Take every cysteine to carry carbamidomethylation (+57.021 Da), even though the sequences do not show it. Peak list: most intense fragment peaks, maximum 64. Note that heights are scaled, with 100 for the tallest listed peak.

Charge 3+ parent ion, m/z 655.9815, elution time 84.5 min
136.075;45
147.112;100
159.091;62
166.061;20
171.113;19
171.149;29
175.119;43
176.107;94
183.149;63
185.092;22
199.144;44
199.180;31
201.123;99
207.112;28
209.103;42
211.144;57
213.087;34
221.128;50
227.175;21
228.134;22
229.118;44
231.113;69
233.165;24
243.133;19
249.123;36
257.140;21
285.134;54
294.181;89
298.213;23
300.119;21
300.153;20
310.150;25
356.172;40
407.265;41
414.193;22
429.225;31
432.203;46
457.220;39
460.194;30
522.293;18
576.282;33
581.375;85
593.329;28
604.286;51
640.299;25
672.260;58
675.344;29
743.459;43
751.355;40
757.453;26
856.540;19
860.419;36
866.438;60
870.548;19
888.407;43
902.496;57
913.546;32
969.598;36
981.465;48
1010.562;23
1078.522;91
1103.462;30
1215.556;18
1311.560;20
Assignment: FTAHFFHPDSWADLFK [99%]
Monoisotopic mass: 1964.9210 Da
Precursor mass error: +0.9 ppm
Bonds covered: 12 of 15
Protein: Alpha-L-fucosidase 1 (FUCA1, A0AC11BM53)
Protein positions: 114-129
Organism: Ovis aries
Observed mass: 1964.923 Da
Residues the ladder does not order: F1-T2, A3-H4, S10-W11
Ions assigned: [(147.112, "y1"), (294.181, "y2"), (407.265, "y3"), (522.293, "y4"), (593.329, "y5"), (866.438, "y7"), (981.465, "y8"), (1078.522, "y9"), (249.123, "b2"), (457.220, "b4"), (604.286, "b5"), (751.355, "b6"), (888.407, "b7"), (231.113, "b2-H2O"), (221.128, "a2"), (429.225, "a4"), (860.419, "a7"), (300.119, "internal-PDS"), (300.153, "internal-ADL"), (310.150, "internal-TAH"), (356.172, "internal-AHF"), (432.203, "internal-HFF"), (672.260, "internal-PDSWAD"), (159.091, "imm(W)")]

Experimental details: The sample under study is from Ovis aries. The sample: strain: hair sheep. For digestion, trypsin was used. Acquisition was done on Q Exactive Plus.